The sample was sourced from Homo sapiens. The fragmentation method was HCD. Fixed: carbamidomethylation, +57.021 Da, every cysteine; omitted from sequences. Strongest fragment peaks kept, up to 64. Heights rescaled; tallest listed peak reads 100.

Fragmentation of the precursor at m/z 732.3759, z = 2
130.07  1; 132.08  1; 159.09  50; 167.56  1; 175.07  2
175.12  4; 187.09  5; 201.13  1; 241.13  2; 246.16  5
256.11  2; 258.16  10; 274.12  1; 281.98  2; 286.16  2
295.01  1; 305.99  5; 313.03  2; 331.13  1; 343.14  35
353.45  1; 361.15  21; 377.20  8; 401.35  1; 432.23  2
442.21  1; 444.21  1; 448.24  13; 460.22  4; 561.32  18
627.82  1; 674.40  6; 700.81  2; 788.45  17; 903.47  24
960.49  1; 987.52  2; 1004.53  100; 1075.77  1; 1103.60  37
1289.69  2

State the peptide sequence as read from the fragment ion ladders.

The neutral mass of the precursor (m/z 732.3759, 2+) is 1462.737 Da.

With water plus a proton (19.018) as the starting point, the y ladder from the C-terminus reads:
y1 175.12: +156.10 = R
y2 246.16: +71.04 = A
y3 377.20: +131.04 = M
y4 448.24: +71.04 = A
y5 561.32: +113.08 = L/I
y6 674.40: +113.08 = L/I
y7 788.45: +114.05 = N
y8 903.47: +115.02 = D
y9 1004.53: +101.06 = T
y10 1103.60: +99.07 = V
y11 1289.69: +186.09 = W
The gap from the last y ion to the whole peptide (MH+) is 174.05, which corresponds to tentatively S + S

Series: b; read from: N-terminus; start: a proton (1.007):
b2 175.07: +174.06 = tentatively S + S
b3 361.15: +186.08 = W
b4 460.22: +99.07 = V

Reading, N- to C-terminus: [gap 174.06]WVTDNLLAMAR (unresolved stretches are given as masses). Each L may be isoleucine.

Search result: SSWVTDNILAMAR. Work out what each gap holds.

SS accounts for the 174.06 gap (calc. 174.064).
Peptide mass: 1462.724 Da (calculated).

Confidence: 99%
Peak annotations: y9 1004.53; imm W 159.09; y10 1103.60; b3-H2O 343.14; y8 903.47; b3 361.15; y5 561.32; y7 788.45; y4 448.24; internal WV-CO 258.16; y3 377.20; y6 674.40; y2 246.16; y1 175.12; b4 460.22; internal WV 286.16; internal SW-H2O 256.11; a4 432.23; y11 1289.69; b2 175.07; internal TDN 331.13; b4-H2O 442.21; internal SW 274.12; internal VT 201.13